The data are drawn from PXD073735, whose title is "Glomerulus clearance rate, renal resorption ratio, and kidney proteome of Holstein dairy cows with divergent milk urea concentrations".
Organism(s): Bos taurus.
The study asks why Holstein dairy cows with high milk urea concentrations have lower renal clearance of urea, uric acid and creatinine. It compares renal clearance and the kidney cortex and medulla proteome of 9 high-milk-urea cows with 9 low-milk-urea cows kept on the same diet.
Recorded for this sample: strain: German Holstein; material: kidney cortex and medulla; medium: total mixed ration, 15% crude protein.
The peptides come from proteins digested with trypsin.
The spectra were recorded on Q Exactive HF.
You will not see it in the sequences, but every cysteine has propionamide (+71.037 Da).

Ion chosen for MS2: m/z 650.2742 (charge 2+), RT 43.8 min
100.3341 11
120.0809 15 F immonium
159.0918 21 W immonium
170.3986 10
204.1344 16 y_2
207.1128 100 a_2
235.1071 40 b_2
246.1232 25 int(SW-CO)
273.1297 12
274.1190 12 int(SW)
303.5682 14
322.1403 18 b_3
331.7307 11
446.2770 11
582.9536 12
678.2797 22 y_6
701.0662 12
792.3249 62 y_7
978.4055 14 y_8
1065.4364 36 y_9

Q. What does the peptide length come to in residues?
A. Length: 11 residues.

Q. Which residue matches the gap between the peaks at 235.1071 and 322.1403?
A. Peak-to-peak difference 87.0332; matches serine (S), residue mass 87.0320.

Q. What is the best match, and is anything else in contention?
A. SFSWNNCDAGK
Confidence: 0.99

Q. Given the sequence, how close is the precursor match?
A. The error is -0.9 ppm relative to the theoretical m/z of 650.2748.

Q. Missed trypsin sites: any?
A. None.